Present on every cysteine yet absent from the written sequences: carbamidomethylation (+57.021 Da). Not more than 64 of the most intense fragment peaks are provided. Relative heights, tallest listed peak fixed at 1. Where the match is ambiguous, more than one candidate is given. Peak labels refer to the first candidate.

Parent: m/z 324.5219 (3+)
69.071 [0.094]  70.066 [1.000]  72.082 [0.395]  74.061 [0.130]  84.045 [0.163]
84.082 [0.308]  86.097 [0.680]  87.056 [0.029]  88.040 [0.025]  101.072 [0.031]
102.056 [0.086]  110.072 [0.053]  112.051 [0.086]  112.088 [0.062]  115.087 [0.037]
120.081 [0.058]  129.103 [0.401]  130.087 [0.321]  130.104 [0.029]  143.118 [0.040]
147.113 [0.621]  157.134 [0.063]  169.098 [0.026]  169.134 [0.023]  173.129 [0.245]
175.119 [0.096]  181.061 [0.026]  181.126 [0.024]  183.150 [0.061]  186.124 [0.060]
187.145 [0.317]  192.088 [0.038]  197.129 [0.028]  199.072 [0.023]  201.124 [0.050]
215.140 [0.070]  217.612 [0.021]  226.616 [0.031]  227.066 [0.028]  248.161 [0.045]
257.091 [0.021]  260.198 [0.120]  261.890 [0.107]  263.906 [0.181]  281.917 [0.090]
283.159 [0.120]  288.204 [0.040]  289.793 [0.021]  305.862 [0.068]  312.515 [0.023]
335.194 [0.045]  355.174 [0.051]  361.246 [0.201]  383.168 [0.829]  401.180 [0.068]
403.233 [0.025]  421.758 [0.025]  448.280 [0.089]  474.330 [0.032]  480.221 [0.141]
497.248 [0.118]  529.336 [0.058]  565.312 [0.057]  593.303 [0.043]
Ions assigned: y1+ = 147.113 | y1++ = 74.061 | y2+ = 260.198 | y3+ = 361.246 | y3++ = 181.126 | y4+ = 474.330 | y7++ = 421.758 | b3+ = 401.180 | y1-H2O+ = 129.103 | y1-NH3+ = 130.087 | b2-H2O+ = 227.066 | b3-H2O+ = 383.168 | b3-H2O++ = 192.088 | b4-H2O+ = 480.221 | b5-H2O+ = 593.303 | a1+ = 102.056 | internal IT-CO = 187.145 | internal IT-H2O = 197.129 | internal IT = 215.140 | immonium P = 70.066 | immonium E-H2O = 84.045 | immonium K-NH3 = 84.082 | immonium L/I = 86.097 | immonium D = 88.040 | immonium R-NH3 = 112.088 | y1-H2O+ M+1 = 130.104
First choice: EDRPITIK (high, 99%)
PTMs: none
Formula: C42H74N12O14
Matched intensity: 68%
Bond coverage: 6 of 7
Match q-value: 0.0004
Protein match: Vacuolar protein sorting-associated protein 28 homolog (VPS28, Q9UK41)
Organism: Homo sapiens
Neutral mass: 970.544 Da

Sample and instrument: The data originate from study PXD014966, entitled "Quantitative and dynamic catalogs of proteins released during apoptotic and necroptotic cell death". Sample species: Homo sapiens. Recorded for this sample: treatment: vehicle (DMSO); time: 7 h; method: label-free. Proteins were subjected to digestion with trypsin. Fragmentation by HCD.